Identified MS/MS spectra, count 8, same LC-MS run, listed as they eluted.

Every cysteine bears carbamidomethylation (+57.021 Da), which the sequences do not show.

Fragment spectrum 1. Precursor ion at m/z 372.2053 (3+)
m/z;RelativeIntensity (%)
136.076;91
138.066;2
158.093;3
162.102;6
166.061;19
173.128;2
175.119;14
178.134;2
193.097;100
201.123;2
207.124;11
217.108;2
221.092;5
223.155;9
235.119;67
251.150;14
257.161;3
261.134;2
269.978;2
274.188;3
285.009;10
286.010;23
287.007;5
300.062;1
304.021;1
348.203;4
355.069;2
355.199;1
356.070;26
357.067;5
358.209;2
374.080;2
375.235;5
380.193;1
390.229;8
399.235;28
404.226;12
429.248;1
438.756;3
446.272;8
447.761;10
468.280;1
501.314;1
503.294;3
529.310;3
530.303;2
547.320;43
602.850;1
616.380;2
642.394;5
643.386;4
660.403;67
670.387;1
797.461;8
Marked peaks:
y(1)+	175.119
y(2)+	274.188
y(3)+	375.235
y(4)+	446.272
y(5)+	547.320
y(6)+	660.403
y(7)+	797.461
y(7)++	399.235
y(8)++	447.761
b(2)+	221.092
y(1)-NH3+	158.093
y(2)-NH3+	257.161
y(3)-NH3+	358.209
y(4)-NH3+	429.248
y(6)-H2O+	642.394
y(7)-H2O++	390.229
y(8)-H2O++	438.756
a(2)+	193.097
internal TV-CO	173.128
internal TV	201.123
internal PH-CO	207.124
internal HL-CO	223.155
internal PH	235.119
internal HL	251.150
internal PHL	348.203
Y immonium	136.076
Top candidate: GYPHLTATVR
Certainty: 99%
Other possibilities: nothing close
Calculated mass: 1113.5931 Da | Order not fixed by the main ion series: G1-Y2

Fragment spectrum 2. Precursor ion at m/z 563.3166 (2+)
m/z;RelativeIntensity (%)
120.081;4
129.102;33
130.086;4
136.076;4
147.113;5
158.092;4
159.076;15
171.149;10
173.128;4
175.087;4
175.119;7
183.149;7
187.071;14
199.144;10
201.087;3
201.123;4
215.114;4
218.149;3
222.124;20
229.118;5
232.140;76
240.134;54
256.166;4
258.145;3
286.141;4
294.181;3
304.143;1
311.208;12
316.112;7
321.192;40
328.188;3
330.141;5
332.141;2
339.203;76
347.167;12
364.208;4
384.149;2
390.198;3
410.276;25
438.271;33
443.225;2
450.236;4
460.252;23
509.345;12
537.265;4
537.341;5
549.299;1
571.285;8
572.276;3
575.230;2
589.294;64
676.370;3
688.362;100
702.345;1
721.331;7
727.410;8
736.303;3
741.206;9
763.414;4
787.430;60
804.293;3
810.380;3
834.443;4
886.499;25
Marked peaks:
y(1)+	175.119
y(2)+	232.140
y(3)+	347.167
y(4)+	460.252
y(5)+	589.294
y(6)+	688.362
y(7)+	787.430
y(8)+	886.499
b(2)+	240.134
b(3)+	339.203
b(4)+	438.271
b(5)+	537.341
y(1)-NH3+	158.092
y(2)-NH3+	215.114
y(3)-NH3+	330.141
y(4)-NH3+	443.225
y(5)-H2O+	571.285
b(2)-H2O+	222.124
b(3)-H2O+	321.192
a(3)+	311.208
a(4)+	410.276
a(5)+	509.345
internal VV-CO	171.149
internal VV	199.144
internal VE-CO	201.123
internal VE	229.118
internal IDG	286.141
internal VVE	328.188
Top candidate: [Gln->pyro-Glu]-QKVVVEIDGR
Certainty: 99%
Other possibilities: nothing close
Calculated mass: 1124.6190 Da | Order not fixed by the main ion series: Q1-K2
Further peaks fit a co-eluting peptide: SHPGGGDQVFIQGHASPGIYAR (4+), giving y(6)+ 676.370, b(8)+ 736.303, y(7)+ 763.414, y(8)+ 834.443

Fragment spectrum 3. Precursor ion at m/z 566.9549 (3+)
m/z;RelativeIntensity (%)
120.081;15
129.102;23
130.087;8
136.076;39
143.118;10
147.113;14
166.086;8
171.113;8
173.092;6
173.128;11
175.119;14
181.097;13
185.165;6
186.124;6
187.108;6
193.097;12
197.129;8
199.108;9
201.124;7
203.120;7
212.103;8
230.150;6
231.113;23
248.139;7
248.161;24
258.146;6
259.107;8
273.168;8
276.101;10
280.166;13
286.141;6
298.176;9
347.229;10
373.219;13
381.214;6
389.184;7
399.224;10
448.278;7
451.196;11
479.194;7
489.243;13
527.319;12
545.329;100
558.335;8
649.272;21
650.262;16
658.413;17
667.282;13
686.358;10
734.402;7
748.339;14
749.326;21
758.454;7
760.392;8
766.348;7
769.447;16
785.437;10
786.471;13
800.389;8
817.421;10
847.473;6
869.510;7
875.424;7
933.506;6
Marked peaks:
y(1)+	147.113
y(2)+	248.161
y(3)+	347.229
y(4)+	448.278
y(5)+	545.329
y(5)++	273.168
y(6)+	658.413
y(7)+	786.471
y(8)+	933.506
b(6)+	667.282
b(7)+	766.348
y(1)-H2O+	129.102
y(1)-NH3+	130.087
y(2)-H2O+	230.150
y(5)-H2O+	527.319
y(7)-NH3+	769.447
y(8)-CH4SO+	869.510
b(2)-NH3+	259.107
b(4)-NH3+	479.194
b(6)-H2O+	649.272
b(6)-NH3+	650.262
b(7)-H2O+	748.339
b(7)-NH3+	749.326
a(2)+	248.139
internal PT-CO	171.113
internal TV-CO	173.128
internal PT-H2O	181.097
internal PT	199.108
internal TV	201.124
internal M[Oxidation]Q	276.101
internal PTV-H2O	280.166
internal PTV	298.176
internal M[Oxidation]QI	389.184
internal PTVT	399.224
F immonium	120.081
Y immonium	136.076
Top candidate: QFGYGNVM[Oxidation]QIPTVTK
Certainty: 99%
Other possibilities: nothing close
Calculated mass: 1697.8447 Da | Order not fixed by the main ion series: Q1-N6

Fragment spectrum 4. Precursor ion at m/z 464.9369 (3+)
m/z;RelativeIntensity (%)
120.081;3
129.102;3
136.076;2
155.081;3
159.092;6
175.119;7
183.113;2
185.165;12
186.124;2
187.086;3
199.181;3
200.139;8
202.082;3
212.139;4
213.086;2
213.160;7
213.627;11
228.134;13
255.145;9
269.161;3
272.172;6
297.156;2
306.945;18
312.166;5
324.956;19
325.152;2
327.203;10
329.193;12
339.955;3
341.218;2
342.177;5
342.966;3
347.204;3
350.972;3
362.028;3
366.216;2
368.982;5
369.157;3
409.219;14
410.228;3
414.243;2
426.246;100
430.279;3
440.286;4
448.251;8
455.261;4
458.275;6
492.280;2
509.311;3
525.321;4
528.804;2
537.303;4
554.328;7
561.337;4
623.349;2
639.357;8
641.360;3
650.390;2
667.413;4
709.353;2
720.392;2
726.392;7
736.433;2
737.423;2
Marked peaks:
y(1)+	175.119
y(2)+	272.172
y(3)+	329.193
y(4)+	426.246
y(4)++	213.627
y(6)+	639.357
y(7)+	726.392
b(2)+	213.160
b(3)+	327.203
b(4)+	440.286
b(5)+	554.328
b(6)+	667.413
y(2)-NH3+	255.145
y(3)-NH3+	312.166
y(4)-NH3+	409.219
b(5)-NH3+	537.303
b(6)-NH3+	650.390
b(7)-H2O+	736.433
b(7)-NH3+	737.423
a(2)+	185.165
internal PG	155.081
internal LN-CO	200.139
internal SN	202.082
internal LN	228.134
internal LNL	341.218
internal NLN	342.177
internal LNLN	455.261
y(4)-NH3+ 13C	410.228
Top candidate: VLNLNISNVPGPR
Certainty: 99%
Other possibilities: nothing close
Calculated mass: 1391.7885 Da | Order not fixed by the main ion series: V1-L2, N8-V9

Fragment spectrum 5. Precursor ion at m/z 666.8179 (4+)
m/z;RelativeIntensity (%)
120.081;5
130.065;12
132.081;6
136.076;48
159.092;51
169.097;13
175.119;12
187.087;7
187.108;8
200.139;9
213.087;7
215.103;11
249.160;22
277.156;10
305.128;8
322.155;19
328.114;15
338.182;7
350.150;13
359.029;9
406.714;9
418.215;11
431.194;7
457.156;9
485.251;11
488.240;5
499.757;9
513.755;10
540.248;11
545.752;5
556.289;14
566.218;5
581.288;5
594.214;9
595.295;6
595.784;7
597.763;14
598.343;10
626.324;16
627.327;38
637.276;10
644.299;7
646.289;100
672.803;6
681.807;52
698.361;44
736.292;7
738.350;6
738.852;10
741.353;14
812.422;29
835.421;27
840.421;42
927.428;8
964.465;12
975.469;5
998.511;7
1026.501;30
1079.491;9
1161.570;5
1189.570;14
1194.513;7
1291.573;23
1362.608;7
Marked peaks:
y(1)+	175.119
y(2)+	338.182
y(3)+	485.251
y(4)+	556.289
y(5)+	627.327
y(6)+	698.361
y(7)+	835.421
y(7)++	418.215
y(8)+	964.465
y(9)+	1079.491
y(9)++	540.248
y(10)+	1194.513
y(10)++	597.763
y(11)+	1291.573
y(11)++	646.289
y(11)+++	431.194
y(12)+	1362.608
y(12)++	681.807
y(13)++	738.350
b(2)+	215.103
b(6)+	644.299
b(7)+	741.353
b(8)+	840.421
b(9)+	1026.501
b(9)++	513.755
b(10)+	1189.570
y(12)-H2O++	672.803
a(2)+	187.108
a(8)+	812.422
a(9)+	998.511
a(10)+	1161.570
internal AP	169.097
internal PD	213.087
internal YI-CO	249.160
internal YI	277.156
internal WY-CO	322.155
internal PDD	328.114
internal WY	350.150
internal PDDE	457.156
internal PDDEH	594.214
F immonium	120.081
Y immonium	136.076
W immonium	159.092
y(13)++ 13C	738.852
Top candidate: VDSGREPVWYIAPDDEHAAAFYR
Certainty: 99%
Other possibilities: nothing close
Calculated mass: 2663.2405 Da | Order not fixed by the main ion series: V1-D2, S3-E6

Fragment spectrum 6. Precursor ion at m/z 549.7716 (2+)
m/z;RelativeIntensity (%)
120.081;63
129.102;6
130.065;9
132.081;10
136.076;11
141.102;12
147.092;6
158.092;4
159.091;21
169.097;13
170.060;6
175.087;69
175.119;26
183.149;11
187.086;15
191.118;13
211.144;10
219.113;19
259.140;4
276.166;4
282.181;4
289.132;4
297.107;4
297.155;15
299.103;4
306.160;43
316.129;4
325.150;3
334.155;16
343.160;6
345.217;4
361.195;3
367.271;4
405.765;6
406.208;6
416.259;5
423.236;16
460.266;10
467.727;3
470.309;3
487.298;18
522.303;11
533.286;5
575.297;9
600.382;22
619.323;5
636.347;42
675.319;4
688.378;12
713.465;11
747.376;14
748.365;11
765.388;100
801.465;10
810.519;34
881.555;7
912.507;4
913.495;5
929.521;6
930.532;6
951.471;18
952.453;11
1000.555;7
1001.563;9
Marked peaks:
y(1)+	175.119
y(2)+	276.166
y(3)+	423.236
y(4)+	522.303
y(5)+	636.347
y(6)+	765.388
y(7)+	951.471
b(2)+	334.155
y(1)-NH3+	158.092
y(2)-NH3+	259.140
y(3)-NH3+	406.208
y(5)-NH3+	619.323
y(6)-H2O+	747.376
y(6)-NH3+	748.365
y(7)-NH3++	467.727
a(2)+	306.160
internal WE	316.129
internal ENV-H2O	325.150
internal ENV	343.160
F immonium	120.081
W immonium	159.091
Top candidate: FWENVFTR
Certainty: 99%
Other possibilities: nothing close
Calculated mass: 1097.5294 Da | Order not fixed by the main ion series: none
Further peaks fit a co-eluting peptide: FAAPLIAAGLR (2+), giving b(2)+ 219.113, y(4)+ 416.259, y(5)+ 487.298, y(6)+ 600.382, y(7)+ 713.465, y(8)+ 810.519, y(9)+ 881.555

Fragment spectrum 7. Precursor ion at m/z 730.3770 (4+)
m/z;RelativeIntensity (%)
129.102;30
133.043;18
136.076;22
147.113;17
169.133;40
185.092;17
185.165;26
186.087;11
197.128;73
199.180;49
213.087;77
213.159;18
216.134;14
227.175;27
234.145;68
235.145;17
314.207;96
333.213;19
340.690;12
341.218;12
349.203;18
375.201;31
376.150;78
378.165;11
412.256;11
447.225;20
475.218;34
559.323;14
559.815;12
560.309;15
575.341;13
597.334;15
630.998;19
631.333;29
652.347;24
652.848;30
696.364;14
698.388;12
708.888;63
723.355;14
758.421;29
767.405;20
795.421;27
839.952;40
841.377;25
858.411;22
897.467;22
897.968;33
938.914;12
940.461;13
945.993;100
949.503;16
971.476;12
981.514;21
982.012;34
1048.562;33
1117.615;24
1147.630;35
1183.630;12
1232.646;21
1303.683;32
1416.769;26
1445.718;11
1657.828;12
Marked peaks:
y(1)+	147.113
y(2)+	234.145
y(3)+	333.213
y(5)+	575.341
y(10)+	1117.615
y(11)+	1232.646
y(12)+	1303.683
y(12)++	652.347
y(13)+	1416.769
y(13)++	708.888
y(14)++	758.421
y(15)++	839.952
y(15)+++	560.309
y(16)++	897.467
y(17)++	945.993
y(17)+++	630.998
y(18)++	981.514
b(2)+	227.175
b(3)+	341.218
b(4)+	412.256
b(6)+	597.334
b(7)+	698.388
b(8)+	858.411
y(1)-H2O+	129.102
y(2)-H2O+	216.134
b(9)-NH3+	940.461
a(2)+	199.180
internal PD-CO	185.092
internal VL-CO	185.165
internal NA	186.087
internal PD	213.087
internal VL	213.159
internal PDY	376.150
internal DYV	378.165
internal PDYV	475.218
C(cam) immonium	133.043
Y immonium	136.076
y(2)+ 13C	235.145
y(17)+++ 13C	631.333
y(12)++ 13C	652.848
y(16)++ 13C	897.968
y(18)++ 13C	982.012
Top candidate: LLNAGQTCVAPDYVLADATVRDELVSK
Certainty: 99%
Other possibilities: nothing close
Calculated mass: 2917.4855 Da | Order not fixed by the main ion series: G5-Q6, A18-D22, E23-L24

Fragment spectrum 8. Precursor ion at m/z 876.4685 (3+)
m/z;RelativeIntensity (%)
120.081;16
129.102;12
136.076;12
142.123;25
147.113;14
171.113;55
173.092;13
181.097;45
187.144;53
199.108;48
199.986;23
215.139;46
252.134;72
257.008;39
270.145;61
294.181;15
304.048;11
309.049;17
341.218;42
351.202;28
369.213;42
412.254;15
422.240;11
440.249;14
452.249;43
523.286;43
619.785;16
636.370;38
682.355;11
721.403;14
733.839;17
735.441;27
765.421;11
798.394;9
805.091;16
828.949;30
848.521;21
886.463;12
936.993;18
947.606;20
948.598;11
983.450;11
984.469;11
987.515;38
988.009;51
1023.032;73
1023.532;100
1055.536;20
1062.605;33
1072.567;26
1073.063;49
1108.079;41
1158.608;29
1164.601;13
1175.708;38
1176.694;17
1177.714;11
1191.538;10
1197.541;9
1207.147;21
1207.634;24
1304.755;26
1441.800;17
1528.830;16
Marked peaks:
y(1)+	147.113
y(2)+	294.181
y(3)+	351.202
y(4)+	452.249
y(5)+	523.286
y(6)+	636.370
y(7)+	735.441
y(8)+	848.521
y(9)+	947.606
y(10)+	1062.605
y(11)+	1175.708
y(12)+	1304.755
y(13)+	1441.800
y(13)++	721.403
y(14)+	1528.830
y(16)++	828.949
y(17)++	886.463
y(18)++	936.993
y(19)++	987.515
y(20)++	1023.032
y(21)++	1072.567
y(22)++	1108.079
y(23)++	1158.608
y(24)++	1207.147
y(24)+++	805.091
b(2)+	215.139
y(1)-H2O+	129.102
a(2)+	187.144
internal AV	171.113
internal TA	173.092
internal TP-H2O	181.097
internal TP	199.108
internal PTA-H2O	252.134
internal PTA	270.145
internal PTAV	369.213
internal PTAVA	440.249
F immonium	120.081
y(9)+ 13C	948.598
y(19)++ 13C	988.009
y(20)++ 13C	1023.532
y(21)++ 13C	1073.063
y(11)+ 13C	1176.694
y(11)+ 13C2	1177.714
y(24)++ 13C	1207.634
Top candidate: ITPTAVATTDGASHEIDVLVLATGFK
Certainty: 99%
Other possibilities: nothing close
Calculated mass: 2626.3854 Da | Order not fixed by the main ion series: I1-T2, G11-A12

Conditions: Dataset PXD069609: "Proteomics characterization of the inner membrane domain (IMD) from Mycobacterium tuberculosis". Sample species: Mycobacterium tuberculosis TBR27. Membrane fractions pelleted, SDS-PAGE short run, in-gel trypsin digestion; nanoLC on C18 column, 150 min gradient, Q Exactive DDA, HCD. The sample: material: inner membrane domain fraction; medium: Middlebrook 7H9 with OADC. Protease used: trypsin. MS used: Q Exactive.